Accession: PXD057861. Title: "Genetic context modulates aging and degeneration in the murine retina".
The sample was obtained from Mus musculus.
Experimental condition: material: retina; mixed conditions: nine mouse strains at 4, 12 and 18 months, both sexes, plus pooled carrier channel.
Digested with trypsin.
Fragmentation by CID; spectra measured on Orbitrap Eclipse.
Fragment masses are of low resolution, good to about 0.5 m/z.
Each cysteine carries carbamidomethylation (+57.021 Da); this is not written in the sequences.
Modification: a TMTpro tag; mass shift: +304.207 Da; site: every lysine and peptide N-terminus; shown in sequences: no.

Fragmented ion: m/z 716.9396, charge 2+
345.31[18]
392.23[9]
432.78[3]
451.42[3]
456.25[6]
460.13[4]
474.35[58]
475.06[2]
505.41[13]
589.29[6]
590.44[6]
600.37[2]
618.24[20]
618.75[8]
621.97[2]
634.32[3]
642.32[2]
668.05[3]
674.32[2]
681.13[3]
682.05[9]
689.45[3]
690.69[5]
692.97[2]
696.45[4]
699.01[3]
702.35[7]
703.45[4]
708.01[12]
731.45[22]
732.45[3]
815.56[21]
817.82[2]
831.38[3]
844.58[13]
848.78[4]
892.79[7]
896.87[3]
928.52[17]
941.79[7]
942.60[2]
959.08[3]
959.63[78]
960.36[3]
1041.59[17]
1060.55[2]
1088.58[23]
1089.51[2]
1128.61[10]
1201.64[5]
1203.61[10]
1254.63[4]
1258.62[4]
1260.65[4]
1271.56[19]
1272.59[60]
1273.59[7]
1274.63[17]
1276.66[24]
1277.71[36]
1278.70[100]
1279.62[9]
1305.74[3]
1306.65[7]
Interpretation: SLIIIDELGR - probable
Modified residues: only the fixed ones; Theoretical neutral mass: 1431.8622 Da; Bond coverage: 9 of 9; Neutral mass: 1431.865 Da; Order not shown by the fragments: none
Labelled peaks: 959.63 (b6), 474.35 (y4), 1088.58 (b7), 731.45 (b4), 815.56 (y7), 618.24 (b3), 345.31 (y3), 928.52 (y8), 1041.59 (y9), 844.58 (b5), 505.41 (b2), 708.01 (precursor-H2O 2+), 392.23 (b1), 702.35 (y6), 589.29 (y5), 1201.64 (b8), 1258.62 (b9), 732.45 (b4 isotope), 600.37 (b3-H2O), 1089.51 (b7 isotope)